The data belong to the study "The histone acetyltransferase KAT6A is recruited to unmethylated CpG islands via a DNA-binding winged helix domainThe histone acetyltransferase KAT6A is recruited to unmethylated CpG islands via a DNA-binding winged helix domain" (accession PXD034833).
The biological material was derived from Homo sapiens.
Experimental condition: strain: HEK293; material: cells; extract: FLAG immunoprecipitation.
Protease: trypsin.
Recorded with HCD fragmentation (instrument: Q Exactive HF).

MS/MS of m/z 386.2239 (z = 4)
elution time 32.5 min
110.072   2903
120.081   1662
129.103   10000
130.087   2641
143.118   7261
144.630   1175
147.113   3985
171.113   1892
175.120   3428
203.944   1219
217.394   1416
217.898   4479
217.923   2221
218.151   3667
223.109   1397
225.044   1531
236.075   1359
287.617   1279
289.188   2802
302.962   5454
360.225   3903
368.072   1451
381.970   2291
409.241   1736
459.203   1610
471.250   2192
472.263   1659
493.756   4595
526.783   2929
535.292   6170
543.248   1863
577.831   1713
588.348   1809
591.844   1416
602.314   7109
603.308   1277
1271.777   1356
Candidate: QREELREKLAAAK (99%)
Elemental formula: C65H116N22O21
Calculated mass: 1540.8685 Da
Share of listed intensity explained: 40%
Backbone bonds with an ion: 7 of 12
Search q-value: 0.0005
From protein: U4/U6.U5 tri-snRNP-associated protein 1 (SART1, O43290)
Protein positions: 163-175
Taxon: Homo sapiens
Order not shown by the fragments: Q1-E4, L5-E7
Matched peaks: 129.103 [y1-H2O] | 130.087 [y1-NH3] | 147.113 [y1] | 218.151 [y2] | 289.188 [y3] | 360.225 [y4] | 381.970 [precursor-NH3++++] | 471.250 [b7++] | 526.783 [b8-NH3++] | 535.292 [b8++] | 543.248 [b4]